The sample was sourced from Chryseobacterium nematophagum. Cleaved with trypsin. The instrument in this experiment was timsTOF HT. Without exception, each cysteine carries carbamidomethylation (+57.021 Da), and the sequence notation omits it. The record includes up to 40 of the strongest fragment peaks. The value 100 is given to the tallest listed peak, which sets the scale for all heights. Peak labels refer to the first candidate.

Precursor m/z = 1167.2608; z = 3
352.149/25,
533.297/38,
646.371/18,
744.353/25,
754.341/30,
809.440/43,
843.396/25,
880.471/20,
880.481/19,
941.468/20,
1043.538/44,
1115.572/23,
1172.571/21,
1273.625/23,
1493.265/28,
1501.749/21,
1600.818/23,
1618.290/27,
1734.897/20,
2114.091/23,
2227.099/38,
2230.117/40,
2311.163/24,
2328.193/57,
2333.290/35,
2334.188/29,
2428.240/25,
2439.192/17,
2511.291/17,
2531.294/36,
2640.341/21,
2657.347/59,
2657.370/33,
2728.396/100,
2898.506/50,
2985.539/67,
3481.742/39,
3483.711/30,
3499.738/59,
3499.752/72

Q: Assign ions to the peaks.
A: 533.297 y5 | 646.371 y6 +I | 809.440 y7 +Y | 880.481 y8 +A | 1043.538 y9 +Y | 1172.571 y10 +E | 1273.625 y11 +T | 1501.749 y13 +LD | 1600.818 y14 +V | 2230.117 y20 | 1115.572 y20^2 | 2428.240 y22 +VV | 2657.347 y24 +QT | 2728.396 y25 +A | 2898.506 y27 +GL | 2985.539 y28 +S | 1493.265 y28^2 | 1618.290 y30^2 +SY | 352.149 b3 +TYS | 843.396 b8 | 2227.099 b21 | 2328.193 b22 +T | 2511.291 y23-18 | 2640.341 y24-17 | 754.341 b7-18 | 941.468 b18-18^2 | 2311.163 b22-17 | 2439.192 b23-18 | 3499.738 precursor

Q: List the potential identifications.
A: TYSYSGLAQTVVDGKN(+0.98)TLVLDTEYAYIALSDK
Assignment confidence: strong
Runners-up: TYSYSGLAQ(+0.98)TVVDGKNTLVLDTEYAYIALSDK, very weak

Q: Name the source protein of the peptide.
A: Uncharacterized protein (D1631_05000, A0A3M7TE44), residues 603 to 634; it is shared, with other genes numbering 1.

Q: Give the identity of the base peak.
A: The signal at m/z 2728.396 is annotated y25: the last 25 residues (AQTVVDGKNTLVLDTEYAYIALSDK), charge 1+.

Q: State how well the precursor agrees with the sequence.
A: The m/z calculates to 1167.2504, so the error is +8.9 ppm.

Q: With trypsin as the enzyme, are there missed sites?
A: Uncut after K15; total 1.